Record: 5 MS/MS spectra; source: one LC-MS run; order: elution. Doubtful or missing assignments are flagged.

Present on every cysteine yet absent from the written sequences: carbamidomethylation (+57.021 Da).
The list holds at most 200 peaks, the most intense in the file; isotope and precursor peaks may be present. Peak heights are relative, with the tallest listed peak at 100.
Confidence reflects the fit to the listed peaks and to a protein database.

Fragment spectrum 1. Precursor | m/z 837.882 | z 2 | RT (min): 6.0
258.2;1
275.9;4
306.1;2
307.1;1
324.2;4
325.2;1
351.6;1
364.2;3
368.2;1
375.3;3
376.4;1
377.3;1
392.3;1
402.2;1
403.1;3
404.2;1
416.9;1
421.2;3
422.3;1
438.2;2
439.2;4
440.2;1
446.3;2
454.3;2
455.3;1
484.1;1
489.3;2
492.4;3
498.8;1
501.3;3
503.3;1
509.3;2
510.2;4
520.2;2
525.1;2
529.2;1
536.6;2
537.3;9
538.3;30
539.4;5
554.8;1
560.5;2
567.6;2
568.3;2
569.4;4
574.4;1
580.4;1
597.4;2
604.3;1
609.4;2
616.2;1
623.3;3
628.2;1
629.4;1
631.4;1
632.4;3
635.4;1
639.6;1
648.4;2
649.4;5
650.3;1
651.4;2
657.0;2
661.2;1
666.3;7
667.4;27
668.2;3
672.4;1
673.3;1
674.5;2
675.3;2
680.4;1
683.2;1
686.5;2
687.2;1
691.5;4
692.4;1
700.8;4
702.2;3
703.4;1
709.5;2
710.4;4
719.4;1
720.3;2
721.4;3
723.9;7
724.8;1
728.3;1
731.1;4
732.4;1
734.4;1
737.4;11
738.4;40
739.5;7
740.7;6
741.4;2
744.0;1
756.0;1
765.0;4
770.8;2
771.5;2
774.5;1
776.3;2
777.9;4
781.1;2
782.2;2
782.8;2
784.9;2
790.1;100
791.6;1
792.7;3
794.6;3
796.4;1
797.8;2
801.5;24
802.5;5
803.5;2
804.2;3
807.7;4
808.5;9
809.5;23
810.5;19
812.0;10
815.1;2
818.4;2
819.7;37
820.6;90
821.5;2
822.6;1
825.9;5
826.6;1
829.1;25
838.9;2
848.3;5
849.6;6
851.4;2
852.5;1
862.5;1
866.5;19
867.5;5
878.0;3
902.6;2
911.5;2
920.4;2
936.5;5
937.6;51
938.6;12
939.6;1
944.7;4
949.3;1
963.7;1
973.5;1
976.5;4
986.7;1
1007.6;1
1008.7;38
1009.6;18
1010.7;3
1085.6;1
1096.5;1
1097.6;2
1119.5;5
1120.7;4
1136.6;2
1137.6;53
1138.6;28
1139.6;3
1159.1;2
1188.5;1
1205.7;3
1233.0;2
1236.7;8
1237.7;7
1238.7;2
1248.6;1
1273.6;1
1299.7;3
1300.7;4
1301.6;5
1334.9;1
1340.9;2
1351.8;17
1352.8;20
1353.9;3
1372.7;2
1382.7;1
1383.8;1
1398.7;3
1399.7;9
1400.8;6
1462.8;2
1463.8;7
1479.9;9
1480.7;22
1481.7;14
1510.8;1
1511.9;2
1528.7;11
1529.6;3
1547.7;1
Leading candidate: GHQDVEAAQ[Deamidated]AEYVEK
Assignment confidence: 95%
Elemental formula: C71H107N19O28
Explained intensity: 42%
From protein: Propionyl-CoA carboxylase beta chain, mitochondrial (Pccb, Q99MN9)
Fragment ions:
375.3 y3+
538.3 y4+
667.4 y5+
738.4 y6+
1009.6 y9+
1138.6 y10+
1352.8 y12+
1480.7 y13+
809.5 y14++
537.3 b5+
737.4 b7+
808.5 b8+
937.6 b9+
1008.7 b10+
1137.6 b11+
1300.7 b12+
1399.7 b13+
1528.7 b14+
721.4 y6-NH3+
1462.8 y13-H2O+
306.1 b3-NH3+
421.2 b4-NH3+
1119.5 b11-H2O+
509.3 a5+
829.1 precursor-H2O++
422.3 b4-NH3+ M+1
539.4 y4+ M+1
668.2 y5+ M+1
739.5 y6+ M+1
1010.7 y9+ M+1
1139.6 y10+ M+1
1353.9 y12+ M+1
1400.8 b13+ M+1
1481.7 y13+ M+1
1529.6 b14+ M+1

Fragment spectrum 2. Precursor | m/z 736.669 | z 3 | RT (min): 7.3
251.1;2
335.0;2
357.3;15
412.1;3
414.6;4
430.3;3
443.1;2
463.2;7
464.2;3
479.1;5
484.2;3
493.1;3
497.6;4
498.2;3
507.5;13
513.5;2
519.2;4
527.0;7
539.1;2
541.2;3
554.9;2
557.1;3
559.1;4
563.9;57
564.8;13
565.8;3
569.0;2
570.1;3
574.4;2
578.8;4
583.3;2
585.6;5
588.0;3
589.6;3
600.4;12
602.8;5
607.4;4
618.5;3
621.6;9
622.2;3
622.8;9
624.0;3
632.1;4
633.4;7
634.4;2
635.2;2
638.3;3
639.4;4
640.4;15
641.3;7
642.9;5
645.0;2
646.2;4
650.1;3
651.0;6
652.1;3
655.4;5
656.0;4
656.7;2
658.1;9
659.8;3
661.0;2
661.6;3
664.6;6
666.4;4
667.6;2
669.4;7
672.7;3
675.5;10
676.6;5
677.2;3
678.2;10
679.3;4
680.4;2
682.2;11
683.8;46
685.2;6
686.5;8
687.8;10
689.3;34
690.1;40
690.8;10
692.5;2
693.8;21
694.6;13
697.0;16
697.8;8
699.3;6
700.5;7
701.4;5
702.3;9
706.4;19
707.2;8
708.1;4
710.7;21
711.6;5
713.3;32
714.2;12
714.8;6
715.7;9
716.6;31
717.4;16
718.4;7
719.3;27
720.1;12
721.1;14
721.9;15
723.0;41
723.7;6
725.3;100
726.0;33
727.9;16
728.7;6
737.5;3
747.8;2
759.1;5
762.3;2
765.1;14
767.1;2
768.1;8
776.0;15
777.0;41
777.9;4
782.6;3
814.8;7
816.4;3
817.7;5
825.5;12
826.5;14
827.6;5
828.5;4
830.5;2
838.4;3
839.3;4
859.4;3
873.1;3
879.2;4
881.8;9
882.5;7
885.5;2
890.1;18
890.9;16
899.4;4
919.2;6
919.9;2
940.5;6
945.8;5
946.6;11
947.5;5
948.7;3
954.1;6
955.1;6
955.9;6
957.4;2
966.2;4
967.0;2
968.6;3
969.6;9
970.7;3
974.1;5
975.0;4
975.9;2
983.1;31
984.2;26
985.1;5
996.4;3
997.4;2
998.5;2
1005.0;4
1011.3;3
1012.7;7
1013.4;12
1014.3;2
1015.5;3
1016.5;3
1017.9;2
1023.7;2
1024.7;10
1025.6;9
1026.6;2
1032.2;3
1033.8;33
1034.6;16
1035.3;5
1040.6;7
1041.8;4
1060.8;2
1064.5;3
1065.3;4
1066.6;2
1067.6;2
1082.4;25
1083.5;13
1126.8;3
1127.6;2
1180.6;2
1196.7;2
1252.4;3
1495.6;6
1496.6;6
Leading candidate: AATGEEVSAEDLGGADLHCRK with a sodium ion in place of a proton (+21.982 Da); the site is not settled
Assignment confidence: 90%
From protein: Methylcrotonoyl-CoA carboxylase beta chain, mitochondrial (Mccc2, Q3ULD5)
Fragment ions:
463.2 y3+
600.4 y4+
713.3 y5+
357.3 y5++
899.4 y7+
1013.4 y9+
507.5 y9++
563.9 y10++
621.6 y11++
697.0 y12++
776.0 y14++
825.5 y15++
890.1 y16++
983.1 y18++
1033.8 y19++
689.3 y19+++
430.3 b5+
559.1 b6+
1082.4 b11+
1495.6 b16+
640.4 b7-H2O+
464.2 y3+ M+1
641.3 b7-H2O+ M+1
714.2 y5+ M+1
1014.3 y9+ M+1
1083.5 b11+ M+1
1496.6 b16+ M+1

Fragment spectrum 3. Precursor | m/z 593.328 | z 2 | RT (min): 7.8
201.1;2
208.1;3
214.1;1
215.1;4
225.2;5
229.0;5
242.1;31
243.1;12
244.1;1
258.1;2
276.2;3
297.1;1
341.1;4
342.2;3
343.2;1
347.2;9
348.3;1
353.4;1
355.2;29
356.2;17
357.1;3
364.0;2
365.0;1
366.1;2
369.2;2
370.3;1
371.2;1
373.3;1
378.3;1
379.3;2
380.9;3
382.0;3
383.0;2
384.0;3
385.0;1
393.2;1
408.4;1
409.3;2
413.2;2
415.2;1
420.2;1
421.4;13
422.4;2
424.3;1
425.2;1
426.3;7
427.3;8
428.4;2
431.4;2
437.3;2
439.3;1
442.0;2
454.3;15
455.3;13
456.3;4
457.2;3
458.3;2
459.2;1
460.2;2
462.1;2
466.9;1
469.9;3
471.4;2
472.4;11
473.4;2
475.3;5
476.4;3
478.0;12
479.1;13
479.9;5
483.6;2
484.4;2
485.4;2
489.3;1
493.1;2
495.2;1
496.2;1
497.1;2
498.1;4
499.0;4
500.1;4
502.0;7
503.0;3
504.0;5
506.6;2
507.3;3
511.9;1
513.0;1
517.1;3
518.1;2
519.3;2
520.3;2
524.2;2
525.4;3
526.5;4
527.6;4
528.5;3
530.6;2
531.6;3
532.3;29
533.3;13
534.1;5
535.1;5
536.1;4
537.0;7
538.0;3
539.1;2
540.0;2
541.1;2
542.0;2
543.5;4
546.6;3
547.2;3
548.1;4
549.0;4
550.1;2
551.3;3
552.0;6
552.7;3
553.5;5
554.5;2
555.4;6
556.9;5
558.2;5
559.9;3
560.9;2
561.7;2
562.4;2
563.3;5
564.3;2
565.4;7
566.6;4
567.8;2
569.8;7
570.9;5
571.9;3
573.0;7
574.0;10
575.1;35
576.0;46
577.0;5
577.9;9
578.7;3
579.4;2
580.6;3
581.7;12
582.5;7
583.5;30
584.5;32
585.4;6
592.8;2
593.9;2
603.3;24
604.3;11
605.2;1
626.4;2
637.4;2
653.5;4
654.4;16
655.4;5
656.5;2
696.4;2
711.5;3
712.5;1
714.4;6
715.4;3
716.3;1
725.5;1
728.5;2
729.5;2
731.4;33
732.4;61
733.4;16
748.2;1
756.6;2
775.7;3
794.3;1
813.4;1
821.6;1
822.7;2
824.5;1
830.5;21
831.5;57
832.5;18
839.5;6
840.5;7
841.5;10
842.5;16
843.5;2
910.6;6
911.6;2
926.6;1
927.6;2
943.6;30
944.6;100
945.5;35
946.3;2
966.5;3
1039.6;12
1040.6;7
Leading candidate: LQLVQ[Deamidated]AGQAEK
Assignment confidence: 98%
Elemental formula: C51H88N14O18
Explained intensity: 45%
Fragment ions:
276.2 y2+
347.2 y3+
475.3 y4+
532.3 y5+
603.3 y6+
732.4 y7+
831.5 y8+
944.6 y9+
242.1 b2+
355.2 b3+
454.3 b4+
583.5 b5+
654.4 b6+
711.5 b7+
839.5 b8+
910.6 b9+
1039.6 b10+
225.2 b2-NH3+
565.4 b5-H2O+
637.4 b6-NH3+
426.3 a4+
584.5 precursor-H2O++
533.3 y5+ M+1
604.3 y6+ M+1
655.4 b6+ M+1
712.5 b7+ M+1
733.4 y7+ M+1
832.5 y8+ M+1
911.6 b9+ M+1
945.5 y9+ M+1
1040.6 b10+ M+1

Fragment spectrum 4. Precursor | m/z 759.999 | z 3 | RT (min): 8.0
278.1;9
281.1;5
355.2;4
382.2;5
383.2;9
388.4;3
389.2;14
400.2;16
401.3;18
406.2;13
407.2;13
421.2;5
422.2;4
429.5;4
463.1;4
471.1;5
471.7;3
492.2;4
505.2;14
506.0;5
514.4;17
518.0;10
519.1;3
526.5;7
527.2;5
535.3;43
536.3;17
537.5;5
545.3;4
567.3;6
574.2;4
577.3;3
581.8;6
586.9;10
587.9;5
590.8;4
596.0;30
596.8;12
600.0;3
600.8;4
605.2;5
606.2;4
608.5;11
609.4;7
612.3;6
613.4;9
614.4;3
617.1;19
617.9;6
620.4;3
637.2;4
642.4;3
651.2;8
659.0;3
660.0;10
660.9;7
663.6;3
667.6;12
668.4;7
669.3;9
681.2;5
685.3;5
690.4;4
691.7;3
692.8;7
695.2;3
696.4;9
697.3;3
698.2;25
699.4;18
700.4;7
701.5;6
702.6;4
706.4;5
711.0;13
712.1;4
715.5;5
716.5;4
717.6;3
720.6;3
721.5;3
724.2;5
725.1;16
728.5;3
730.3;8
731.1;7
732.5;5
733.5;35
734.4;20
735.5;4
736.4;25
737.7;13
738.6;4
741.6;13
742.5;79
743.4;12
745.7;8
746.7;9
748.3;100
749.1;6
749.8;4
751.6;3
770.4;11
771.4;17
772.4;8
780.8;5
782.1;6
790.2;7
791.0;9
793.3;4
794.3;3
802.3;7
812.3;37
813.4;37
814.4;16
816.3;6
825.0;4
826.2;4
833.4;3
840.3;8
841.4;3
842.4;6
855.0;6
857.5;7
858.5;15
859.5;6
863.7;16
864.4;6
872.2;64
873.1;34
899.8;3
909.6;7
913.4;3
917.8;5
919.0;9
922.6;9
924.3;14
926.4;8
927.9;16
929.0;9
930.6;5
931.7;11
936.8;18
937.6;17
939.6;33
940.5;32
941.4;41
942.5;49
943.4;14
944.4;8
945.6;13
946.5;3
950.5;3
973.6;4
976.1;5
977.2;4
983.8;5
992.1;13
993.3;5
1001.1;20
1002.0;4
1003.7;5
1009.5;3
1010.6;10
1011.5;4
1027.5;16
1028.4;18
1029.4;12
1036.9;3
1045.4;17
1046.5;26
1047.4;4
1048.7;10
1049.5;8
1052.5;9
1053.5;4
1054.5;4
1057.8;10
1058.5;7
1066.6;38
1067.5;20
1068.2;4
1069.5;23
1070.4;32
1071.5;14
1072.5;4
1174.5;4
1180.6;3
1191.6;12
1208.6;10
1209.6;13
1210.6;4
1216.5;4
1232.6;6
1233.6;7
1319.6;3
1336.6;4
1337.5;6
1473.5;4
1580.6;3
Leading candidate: LGTQPDSASSTYQ[Deamidated]ENYEQMK
Assignment confidence: 60%
Next best: LGTQ[Deamidated]PDSASSTYQENYEQMK (15%); LGTQPDSASSTYQEN[Deamidated]YEQMK (15%)
Positional isomers that this scan does not fully resolve.
From protein: Methylcrotonoyl-CoA carboxylase beta chain, mitochondrial (Mccc2, Q3ULD5)
Fragment ions for the first candidate:
278.1 y2+
406.2 y3+
535.3 y4+
698.2 y5+
812.3 y6+
941.4 y7+
1070.4 y8+
1233.6 y9+
939.6 y16++
400.2 b4+
612.3 b6+
770.4 b8+
1045.4 b11+
1208.6 b12+
1337.5 b13+
669.3 b13++
733.5 b14++
1580.6 b15+
791.0 b15++
872.2 b16++
936.8 b17++
1001.1 b18++
1066.6 b19++
382.2 b4-H2O+
840.3 b9-NH3+
926.4 b10-H2O+
1027.5 b11-H2O+
514.4 b11-H2O++
596.0 b12-H2O++
927.9 b17-H2O++
992.1 b18-H2O++
536.3 y4+ M+1
841.4 b9-NH3+ M+1
1071.5 y8+ M+1

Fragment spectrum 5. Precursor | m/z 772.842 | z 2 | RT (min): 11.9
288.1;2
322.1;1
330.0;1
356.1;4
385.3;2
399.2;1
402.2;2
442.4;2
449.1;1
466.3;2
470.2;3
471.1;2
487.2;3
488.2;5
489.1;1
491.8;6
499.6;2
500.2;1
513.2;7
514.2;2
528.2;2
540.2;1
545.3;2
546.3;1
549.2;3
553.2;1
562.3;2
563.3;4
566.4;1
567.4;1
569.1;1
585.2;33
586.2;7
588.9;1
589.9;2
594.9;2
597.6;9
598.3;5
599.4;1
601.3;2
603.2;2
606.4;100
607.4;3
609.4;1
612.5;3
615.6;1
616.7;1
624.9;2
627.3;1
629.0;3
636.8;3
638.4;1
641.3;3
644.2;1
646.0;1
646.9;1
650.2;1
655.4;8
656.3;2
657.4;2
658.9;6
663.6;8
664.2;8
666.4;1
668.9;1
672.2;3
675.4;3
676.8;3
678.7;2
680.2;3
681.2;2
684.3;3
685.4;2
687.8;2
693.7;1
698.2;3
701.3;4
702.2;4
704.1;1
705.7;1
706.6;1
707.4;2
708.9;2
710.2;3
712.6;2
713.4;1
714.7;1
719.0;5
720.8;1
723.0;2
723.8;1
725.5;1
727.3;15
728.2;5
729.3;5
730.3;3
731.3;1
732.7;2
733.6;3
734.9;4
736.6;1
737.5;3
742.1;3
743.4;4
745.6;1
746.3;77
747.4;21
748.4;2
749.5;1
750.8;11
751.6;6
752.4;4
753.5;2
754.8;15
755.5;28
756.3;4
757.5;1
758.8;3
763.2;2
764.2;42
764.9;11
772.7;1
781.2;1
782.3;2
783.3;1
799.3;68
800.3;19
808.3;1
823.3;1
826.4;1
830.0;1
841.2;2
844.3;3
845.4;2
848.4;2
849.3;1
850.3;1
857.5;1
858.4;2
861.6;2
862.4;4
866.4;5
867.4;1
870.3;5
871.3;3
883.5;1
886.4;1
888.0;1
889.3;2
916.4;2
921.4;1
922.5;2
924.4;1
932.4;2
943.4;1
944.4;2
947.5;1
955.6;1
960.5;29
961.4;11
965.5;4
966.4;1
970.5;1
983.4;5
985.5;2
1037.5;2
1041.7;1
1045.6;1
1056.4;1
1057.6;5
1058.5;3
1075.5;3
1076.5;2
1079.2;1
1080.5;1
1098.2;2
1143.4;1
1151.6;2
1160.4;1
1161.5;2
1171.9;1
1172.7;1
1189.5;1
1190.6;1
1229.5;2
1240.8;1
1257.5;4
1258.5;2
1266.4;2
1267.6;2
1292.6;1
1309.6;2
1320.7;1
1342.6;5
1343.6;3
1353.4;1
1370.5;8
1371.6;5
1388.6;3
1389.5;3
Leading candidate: AFDNDVDALCNLR + a sodium ion in place of a proton (+21.982 Da) (site open)
Assignment confidence: 90%
From protein: Propionyl-CoA carboxylase beta chain, mitochondrial (Pccb, Q99MN9)
Fragment ions:
562.3 y4+
675.4 y5+
746.3 y6+
960.5 y8+
1075.5 y9+
356.1 b3+
470.2 b4+
585.2 b5+
684.3 b6+
799.3 b7+
870.3 b8+
983.4 b9+
1257.5 b11+
1370.5 b12+
545.3 y4-NH3+
1309.6 y11-NH3+
782.3 b7-NH3+
965.5 b9-H2O+
764.2 precursor-H2O++
586.2 b5+ M+1
747.4 y6+ M+1
783.3 b7-NH3+ M+1
800.3 b7+ M+1
871.3 b8+ M+1
961.4 y8+ M+1
966.4 b9-H2O+ M+1
1076.5 y9+ M+1
1258.5 b11+ M+1
1371.6 b12+ M+1

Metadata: The biological material was derived from Mus musculus. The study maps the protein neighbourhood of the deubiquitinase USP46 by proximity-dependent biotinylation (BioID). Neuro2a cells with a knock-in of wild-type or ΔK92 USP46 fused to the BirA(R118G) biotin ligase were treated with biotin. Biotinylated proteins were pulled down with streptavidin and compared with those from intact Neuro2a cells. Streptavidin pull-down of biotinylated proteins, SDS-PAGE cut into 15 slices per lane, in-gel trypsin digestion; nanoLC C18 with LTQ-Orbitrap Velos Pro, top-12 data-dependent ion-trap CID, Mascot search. Recorded for this sample: strain: Neuro2a; material: cells; treatment: biotin; extract: streptavidin pull-down, SDS-PAGE gel slice, in-gel trypsin digest; method: nanoLC C18, LTQ-Orbitrap Velos Pro, data-dependent CID. Enzyme used for proteolysis: trypsin. Fragment tolerance: 0.5 m/z.